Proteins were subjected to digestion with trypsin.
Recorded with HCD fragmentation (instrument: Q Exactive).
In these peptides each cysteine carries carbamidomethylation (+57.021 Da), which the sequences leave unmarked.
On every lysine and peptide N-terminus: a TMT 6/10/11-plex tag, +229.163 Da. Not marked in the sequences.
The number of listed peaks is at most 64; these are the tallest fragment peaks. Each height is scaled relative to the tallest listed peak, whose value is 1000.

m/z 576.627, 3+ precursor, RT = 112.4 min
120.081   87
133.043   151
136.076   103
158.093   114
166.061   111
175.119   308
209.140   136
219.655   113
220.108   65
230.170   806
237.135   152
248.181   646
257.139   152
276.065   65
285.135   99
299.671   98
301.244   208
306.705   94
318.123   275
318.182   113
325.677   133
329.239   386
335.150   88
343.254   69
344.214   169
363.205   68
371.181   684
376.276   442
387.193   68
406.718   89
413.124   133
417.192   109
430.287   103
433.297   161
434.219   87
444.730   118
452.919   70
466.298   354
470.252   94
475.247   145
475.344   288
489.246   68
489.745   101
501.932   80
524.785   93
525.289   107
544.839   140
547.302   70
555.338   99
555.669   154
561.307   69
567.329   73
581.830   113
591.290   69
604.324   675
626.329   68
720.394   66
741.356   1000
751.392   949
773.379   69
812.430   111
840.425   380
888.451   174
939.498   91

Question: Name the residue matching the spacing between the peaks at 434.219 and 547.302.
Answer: Gap of 113.083 observed, consistent with residue mass 113.084 for leucine or isoleucine (L/I).

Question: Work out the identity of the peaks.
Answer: imm F = 120.08; imm C(cam) = 133.04; y1-NH3+ = 158.09; y1+ = 175.12; int VH-CO = 209.14; intact tag = 230.17; int VH = 237.14; int HF-CO = 257.14; int CD = 276.07; int HF = 285.14; a1+ = 301.24; y2-NH3+ = 318.12; int FGL = 318.18; b1+ = 329.24; y2+ = 335.15; b4++ = 371.18; int HCD = 413.12; y3-NH3+ = 417.19; y3+ = 434.22; y7++ = 444.73; b2+ = 466.30; b6++ = 489.25; y4+ = 547.30; b8++ = 591.29; y5+ = 604.32; b3+ = 626.33; b4+ = 741.36; y6+ = 751.39; a5+ = 812.43; b5+ = 840.43; y7+ = 888.45

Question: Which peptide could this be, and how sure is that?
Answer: VHCDVHFGLVCR, secure

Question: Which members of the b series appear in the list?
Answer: b1, b2, b3, b4, b5, b6 and b8.

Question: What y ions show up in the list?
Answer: y1, y2, y3, y4, y5, y6 and y7.

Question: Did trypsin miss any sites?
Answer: It has none.

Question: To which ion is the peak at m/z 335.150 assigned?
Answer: Peak m/z 335.150 -> y2+: the last 2 residues (CR), charge 1+.